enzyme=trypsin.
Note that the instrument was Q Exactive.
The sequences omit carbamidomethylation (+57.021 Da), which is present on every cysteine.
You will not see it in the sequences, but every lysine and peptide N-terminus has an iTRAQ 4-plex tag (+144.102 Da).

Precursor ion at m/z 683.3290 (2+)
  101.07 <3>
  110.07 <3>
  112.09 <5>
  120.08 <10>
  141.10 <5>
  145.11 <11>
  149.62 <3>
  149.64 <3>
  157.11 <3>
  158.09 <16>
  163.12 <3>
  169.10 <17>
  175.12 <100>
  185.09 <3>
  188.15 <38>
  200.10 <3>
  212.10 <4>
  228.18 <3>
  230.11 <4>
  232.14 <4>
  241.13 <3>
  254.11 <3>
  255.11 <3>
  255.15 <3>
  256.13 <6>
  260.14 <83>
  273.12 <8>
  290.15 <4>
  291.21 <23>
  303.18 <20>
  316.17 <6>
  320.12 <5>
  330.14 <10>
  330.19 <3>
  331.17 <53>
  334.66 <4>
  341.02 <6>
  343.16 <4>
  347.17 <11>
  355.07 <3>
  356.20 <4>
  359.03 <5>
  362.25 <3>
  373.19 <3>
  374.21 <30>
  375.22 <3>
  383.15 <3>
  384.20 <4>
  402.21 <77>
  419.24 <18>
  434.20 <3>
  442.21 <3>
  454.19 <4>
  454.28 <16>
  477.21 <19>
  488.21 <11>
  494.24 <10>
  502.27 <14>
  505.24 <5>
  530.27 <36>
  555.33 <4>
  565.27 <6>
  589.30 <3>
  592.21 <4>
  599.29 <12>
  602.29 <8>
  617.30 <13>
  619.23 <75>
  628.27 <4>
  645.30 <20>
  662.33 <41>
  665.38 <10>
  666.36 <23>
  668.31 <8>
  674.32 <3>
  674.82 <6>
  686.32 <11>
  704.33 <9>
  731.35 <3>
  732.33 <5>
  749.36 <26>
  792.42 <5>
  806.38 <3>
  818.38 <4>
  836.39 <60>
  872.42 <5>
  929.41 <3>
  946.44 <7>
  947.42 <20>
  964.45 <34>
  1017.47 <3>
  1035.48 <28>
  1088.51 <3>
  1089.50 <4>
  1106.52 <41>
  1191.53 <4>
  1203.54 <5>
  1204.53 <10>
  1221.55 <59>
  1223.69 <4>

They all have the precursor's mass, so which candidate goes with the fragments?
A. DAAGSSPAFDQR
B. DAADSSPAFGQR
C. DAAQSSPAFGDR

C - DAAQSSPAFGDR. Counting the matched b and y ions gives 10 for A, 9 for B and 19 for C.

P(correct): 99%
Identified fragments: {"y1": 175.12, "b1": 260.14, "b3": 402.21, "y8": 836.39, "b2": 331.17, "y11": 1106.52, "y6": 662.33, "b4": 530.27, "y9": 964.45, "a3": 374.21, "y10": 1035.48, "y7": 749.36, "y6-NH3": 645.30, "a2": 303.18, "y9-NH3": 947.42, "y4-NH3": 477.21, "internal-PA": 169.10, "y1-NH3": 158.09, "a4": 502.27, "b5": 617.30, "b5-H2O": 599.29, "b6-H2O": 686.32, "y3": 347.17, "internal-PAFGD": 488.21, "intact tag": 145.11, "y4": 494.24, "y3-NH3": 330.14, "immonium F": 120.08, "b6": 704.33, "y2-NH3": 273.12, "y9-H2O": 946.44, "internal-SPA": 256.13, "y5": 565.27, "internal-PAF": 316.17, "p-NH3²⁺": 674.82, "b8": 872.42, "y7-NH3": 732.33, "immonium R-NH3": 112.09, "internal-FGD": 320.12, "internal-PA-CO": 141.10, "y11-NH3": 1089.50, "a1": 232.14, "y8-H2O": 818.38, "b11": 1191.53, "y2": 290.15, "internal-SSPA": 343.16, "b3-H2O": 384.20, "internal-PAFG": 373.19, "a5": 589.30, "y11-H2O": 1088.51, "y7-H2O": 731.35, "internal-AQ": 200.10, "internal-SP": 185.09, "y10-H2O": 1017.47, "immonium Q": 101.07, "p-H2O²⁺": 674.32, "y1-H2O": 157.11}